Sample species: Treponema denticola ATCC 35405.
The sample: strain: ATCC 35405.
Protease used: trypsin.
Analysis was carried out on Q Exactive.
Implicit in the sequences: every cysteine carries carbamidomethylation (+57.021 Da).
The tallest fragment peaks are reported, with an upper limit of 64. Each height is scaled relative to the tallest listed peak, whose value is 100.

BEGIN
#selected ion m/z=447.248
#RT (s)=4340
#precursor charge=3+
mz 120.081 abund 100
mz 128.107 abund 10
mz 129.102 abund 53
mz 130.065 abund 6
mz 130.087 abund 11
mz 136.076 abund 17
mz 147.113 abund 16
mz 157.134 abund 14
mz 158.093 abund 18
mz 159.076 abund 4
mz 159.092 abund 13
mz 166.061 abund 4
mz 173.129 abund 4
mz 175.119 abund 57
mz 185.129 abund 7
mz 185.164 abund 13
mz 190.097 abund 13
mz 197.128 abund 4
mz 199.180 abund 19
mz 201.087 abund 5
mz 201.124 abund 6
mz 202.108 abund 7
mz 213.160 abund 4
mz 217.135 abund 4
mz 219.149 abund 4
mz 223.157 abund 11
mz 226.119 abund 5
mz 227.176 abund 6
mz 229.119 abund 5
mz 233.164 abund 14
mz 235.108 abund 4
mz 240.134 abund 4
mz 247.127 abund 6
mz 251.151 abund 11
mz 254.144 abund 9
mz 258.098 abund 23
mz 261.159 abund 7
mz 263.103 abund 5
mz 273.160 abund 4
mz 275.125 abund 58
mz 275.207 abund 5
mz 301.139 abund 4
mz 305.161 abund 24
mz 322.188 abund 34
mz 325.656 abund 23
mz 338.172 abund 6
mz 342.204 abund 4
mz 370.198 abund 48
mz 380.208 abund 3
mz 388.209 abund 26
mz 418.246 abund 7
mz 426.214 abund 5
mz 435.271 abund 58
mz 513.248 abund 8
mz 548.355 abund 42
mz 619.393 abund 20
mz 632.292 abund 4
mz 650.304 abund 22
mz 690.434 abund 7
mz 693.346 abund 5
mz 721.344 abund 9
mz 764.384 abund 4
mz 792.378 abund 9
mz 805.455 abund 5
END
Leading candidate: HHIFDAALLFR (99%)
PTMs: none; Theoretical neutral mass: 1338.7197 Da; Explained intensity: 72%; Stretches of unproven order: none
Peak assignments: 120.081 -> Imm-F; 157.134 -> internal-AL-CO; 158.093 -> y1-NH3; 175.119 -> y1; 185.129 -> internal-AL; 199.180 -> internal-LL-CO; 223.157 -> internal-HI-CO; 227.176 -> internal-LL; 233.164 -> internal-IF-CO; 235.108 -> internal-FD-CO; 247.127 -> a2; 251.151 -> internal-HI; 261.159 -> internal-IF; 263.103 -> internal-FD; 275.125 -> b2; 305.161 -> y2-NH3; 322.188 -> y2; 325.656 -> b5++; 370.198 -> b3-H2O; 388.209 -> b3; 418.246 -> y3-NH3; 435.271 -> y3; 513.248 -> internal-HIFD; 548.355 -> y4; 619.393 -> y5; 632.292 -> b5-H2O; 650.304 -> b5; 690.434 -> y6; 693.346 -> a6; 721.344 -> b6; 764.384 -> a7; 792.378 -> b7; 805.455 -> y7